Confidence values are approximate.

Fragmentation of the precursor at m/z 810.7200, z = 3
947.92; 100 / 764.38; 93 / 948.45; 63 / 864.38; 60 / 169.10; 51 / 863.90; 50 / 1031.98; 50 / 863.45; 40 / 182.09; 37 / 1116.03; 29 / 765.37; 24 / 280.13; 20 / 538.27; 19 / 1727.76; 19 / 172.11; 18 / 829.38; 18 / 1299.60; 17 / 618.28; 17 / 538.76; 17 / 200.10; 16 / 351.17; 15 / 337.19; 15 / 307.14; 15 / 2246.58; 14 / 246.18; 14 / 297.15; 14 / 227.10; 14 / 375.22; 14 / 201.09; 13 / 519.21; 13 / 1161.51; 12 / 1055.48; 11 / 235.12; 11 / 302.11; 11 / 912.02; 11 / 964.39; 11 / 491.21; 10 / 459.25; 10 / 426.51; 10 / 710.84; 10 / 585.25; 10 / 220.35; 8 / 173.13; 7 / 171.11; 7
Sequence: QAPAPAPAPHEQQEDVPEYEVK - 0.90
PTMs: none; Monoisotopic mass: 2429.1499 Da; Precursor error: -4.8 ppm; Bond coverage: 10 of 21; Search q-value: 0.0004; Protein match: Protein interacting with Hsp90 1 (PIH1, P38768); Residues whose order the peaks leave open: Q1-A2, P5-A6, P7-A8, P9-Q12, Q13-D15, P17-Y19, V21-K22
Interpreted peaks:
* 169.10 = internal-AP
* 172.11 = a2
* 182.09 = b2-H2O
* 200.10 = b2
* 227.10 = internal-PE
* 235.12 = internal-PH
* 246.18 = y2
* 280.13 = b3-NH3
* 297.15 = b3
* 337.19 = internal-APAP
* 351.17 = b4-NH3
* 375.22 = y3
* 618.28 = y10^2
* 764.38 = y6
* 863.45 = y7
* 863.90 = y14^2
* 947.92 = y16^2
* 1031.98 = y18^2
* 1116.03 = y20^2

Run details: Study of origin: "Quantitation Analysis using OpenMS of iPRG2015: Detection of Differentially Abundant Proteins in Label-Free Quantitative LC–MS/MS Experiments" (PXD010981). The sample is from Saccharomyces cerevisiae. Recorded for this sample: strain: S288c (ATCC 204508); material: tryptic digest of whole cells with spiked-in protein digests; spike-in mixture: sample 1. Digestion: trypsin. Instrument used: Q Exactive. Fragmentation used: HCD.